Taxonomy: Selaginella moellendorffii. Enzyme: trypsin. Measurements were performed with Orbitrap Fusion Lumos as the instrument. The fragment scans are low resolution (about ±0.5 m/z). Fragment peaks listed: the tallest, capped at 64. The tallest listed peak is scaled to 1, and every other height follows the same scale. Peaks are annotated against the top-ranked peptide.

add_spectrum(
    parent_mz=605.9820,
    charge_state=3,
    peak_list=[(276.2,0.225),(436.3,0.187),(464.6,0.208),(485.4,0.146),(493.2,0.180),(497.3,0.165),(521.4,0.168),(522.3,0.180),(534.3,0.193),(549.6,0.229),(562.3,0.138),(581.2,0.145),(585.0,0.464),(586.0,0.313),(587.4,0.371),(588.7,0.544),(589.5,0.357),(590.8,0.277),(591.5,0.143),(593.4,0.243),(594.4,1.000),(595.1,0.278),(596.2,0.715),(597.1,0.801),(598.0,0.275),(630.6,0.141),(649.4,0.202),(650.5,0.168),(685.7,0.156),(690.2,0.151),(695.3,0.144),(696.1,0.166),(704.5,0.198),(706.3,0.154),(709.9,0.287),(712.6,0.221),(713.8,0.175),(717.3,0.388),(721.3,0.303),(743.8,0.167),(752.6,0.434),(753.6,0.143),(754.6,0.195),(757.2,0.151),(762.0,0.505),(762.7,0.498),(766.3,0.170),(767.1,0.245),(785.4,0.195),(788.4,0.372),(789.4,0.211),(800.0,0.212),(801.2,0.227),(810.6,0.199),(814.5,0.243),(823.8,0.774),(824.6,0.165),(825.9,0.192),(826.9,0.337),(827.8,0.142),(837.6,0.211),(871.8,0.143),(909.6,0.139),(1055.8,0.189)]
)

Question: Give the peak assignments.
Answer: 521.4 (y5), 596.2 (y12^2), 717.3 (y14^2 +IE), 752.6 (y15^2 +A), 823.8 (y17^2 +AA), 497.3 (b6), 909.6 (b10), 712.6 (b16^2)

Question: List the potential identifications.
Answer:
- GIAAAIEGLLAGEEGAAM[Oxidation]R (95%)

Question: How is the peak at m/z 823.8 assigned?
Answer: That peak, m/z 823.8, is y17^2: the last 17 residues (AAAIEGLLAGEEGAAMR), charge 2+.

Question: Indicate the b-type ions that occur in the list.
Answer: b6, b10 and b16.

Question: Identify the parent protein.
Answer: Uncharacterized protein (SELMODRAFT_104594, D8RXM7), residues 227 to 245.